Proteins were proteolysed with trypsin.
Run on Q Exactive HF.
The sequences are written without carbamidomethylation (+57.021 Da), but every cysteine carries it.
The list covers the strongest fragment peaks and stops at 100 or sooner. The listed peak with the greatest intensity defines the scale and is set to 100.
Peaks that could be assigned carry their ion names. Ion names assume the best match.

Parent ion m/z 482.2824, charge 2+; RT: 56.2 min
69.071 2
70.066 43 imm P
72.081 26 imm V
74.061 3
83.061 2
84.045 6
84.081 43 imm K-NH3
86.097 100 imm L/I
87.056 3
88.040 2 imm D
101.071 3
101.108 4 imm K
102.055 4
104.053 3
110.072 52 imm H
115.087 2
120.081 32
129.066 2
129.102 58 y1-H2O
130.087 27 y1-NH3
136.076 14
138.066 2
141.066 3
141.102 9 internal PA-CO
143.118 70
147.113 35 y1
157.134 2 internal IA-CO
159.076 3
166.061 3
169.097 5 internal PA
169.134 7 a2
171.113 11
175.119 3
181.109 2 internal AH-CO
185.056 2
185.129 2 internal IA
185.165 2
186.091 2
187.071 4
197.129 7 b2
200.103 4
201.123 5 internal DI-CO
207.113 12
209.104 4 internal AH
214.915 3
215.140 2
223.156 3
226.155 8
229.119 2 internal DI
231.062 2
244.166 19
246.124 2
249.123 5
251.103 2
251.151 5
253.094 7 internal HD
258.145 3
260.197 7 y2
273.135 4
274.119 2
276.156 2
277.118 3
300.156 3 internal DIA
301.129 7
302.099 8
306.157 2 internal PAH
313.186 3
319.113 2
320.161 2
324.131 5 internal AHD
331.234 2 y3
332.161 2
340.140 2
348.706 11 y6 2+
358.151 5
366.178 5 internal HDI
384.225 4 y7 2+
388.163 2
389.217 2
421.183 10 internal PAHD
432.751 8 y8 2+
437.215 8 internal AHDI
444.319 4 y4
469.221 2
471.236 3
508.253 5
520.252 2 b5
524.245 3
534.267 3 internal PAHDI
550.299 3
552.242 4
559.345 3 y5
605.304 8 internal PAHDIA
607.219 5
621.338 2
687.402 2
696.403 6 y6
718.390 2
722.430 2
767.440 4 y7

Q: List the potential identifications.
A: VPAHDIALK
Estimated confidence: 99%
Lower-ranked matches: n/a

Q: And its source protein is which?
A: XRE family transcriptional regulator (CV021_02720, A0A6B5E990), residues 157 to 165 (other genes whose proteins hold it: 6).

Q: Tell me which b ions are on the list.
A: b2 and b5.

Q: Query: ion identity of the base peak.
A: Peak m/z 86.097 -> imm L/I: the immonium ion of leucine or isoleucine.

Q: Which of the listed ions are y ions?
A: y1, y2, y3, y4, y5, y6, y7 and y8.